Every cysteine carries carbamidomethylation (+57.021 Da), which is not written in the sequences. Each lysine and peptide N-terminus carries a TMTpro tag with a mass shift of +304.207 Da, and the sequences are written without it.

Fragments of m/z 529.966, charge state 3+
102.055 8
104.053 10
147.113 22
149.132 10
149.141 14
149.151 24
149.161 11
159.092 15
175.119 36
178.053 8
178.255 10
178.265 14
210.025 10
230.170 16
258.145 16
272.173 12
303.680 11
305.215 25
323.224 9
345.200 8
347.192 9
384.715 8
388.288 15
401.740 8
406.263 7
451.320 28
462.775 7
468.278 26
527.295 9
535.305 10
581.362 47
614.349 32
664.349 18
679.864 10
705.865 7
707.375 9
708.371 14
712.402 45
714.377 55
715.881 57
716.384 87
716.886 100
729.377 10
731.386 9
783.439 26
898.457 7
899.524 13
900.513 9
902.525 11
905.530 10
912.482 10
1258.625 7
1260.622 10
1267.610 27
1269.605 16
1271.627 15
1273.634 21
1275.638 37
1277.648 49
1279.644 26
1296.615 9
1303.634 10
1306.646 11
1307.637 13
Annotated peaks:
175.119	y1
462.775	y4^2+
527.295	y5^2+
406.263	b1
535.305	b2
664.349	b3
614.349	b5^2+
102.055	imm(E)
104.053	imm(M)
159.092	imm(W)
305.215	whole tag
Peptide: TEEMKWR
Conf.: 90%
Next best: none found
PTMs: only the fixed ones
Explained intensity: 14%
Bond coverage: 5 of 6
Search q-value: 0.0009
Observed mass: 1586.876 Da
Order not shown by the fragments: M4-K5

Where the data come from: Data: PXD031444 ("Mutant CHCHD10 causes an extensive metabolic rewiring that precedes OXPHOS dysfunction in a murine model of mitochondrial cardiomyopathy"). The sample was obtained from Mus musculus. Sample details: material: heart. Enzyme used for proteolysis: trypsin. Setup: Orbitrap Fusion Lumos, HCD.